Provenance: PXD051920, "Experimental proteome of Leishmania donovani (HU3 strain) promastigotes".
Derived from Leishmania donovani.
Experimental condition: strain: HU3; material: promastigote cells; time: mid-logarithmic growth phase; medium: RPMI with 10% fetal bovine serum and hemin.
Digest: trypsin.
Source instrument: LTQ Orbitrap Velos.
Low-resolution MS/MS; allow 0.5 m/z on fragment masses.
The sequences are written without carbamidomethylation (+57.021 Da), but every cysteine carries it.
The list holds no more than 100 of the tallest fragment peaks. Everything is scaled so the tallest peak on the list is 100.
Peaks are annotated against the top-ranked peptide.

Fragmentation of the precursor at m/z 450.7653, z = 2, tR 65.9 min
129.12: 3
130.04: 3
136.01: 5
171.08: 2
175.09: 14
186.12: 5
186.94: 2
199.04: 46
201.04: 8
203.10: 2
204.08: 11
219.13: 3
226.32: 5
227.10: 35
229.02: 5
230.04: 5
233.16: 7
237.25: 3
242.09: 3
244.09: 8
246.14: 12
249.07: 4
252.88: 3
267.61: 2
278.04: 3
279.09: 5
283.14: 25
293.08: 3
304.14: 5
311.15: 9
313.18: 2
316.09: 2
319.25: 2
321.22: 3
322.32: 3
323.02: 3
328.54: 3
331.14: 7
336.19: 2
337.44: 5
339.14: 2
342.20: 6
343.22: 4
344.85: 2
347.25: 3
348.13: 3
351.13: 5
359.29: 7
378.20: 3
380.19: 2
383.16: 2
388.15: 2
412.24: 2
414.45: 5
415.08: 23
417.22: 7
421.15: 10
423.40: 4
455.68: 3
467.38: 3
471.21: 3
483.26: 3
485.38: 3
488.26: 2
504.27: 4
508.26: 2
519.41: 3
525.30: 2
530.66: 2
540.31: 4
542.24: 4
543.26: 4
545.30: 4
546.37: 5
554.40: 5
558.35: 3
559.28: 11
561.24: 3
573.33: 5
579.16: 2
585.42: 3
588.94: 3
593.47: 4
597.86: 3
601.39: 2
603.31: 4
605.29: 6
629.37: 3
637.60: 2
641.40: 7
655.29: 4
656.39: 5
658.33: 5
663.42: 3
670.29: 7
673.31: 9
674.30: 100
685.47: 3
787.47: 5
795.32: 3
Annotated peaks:
  175.09 y1+
  199.04 a2+
  227.10 b2+
  246.14 y2+
  359.29 y3+
  471.21 b4+
  559.28 y5+
  655.29 b6+
  674.30 y6+
  787.47 y7+
Proposed peptides:
1. LIDEAIAR (confidence 0.98)
Modified residues: none
Elemental formula: C39H69N11O13
Bonds covered: 7 of 7
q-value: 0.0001
Protein match: Hypothetical_protein (CGC20_26100, A0A3Q8IDI7)
Residues: 49-56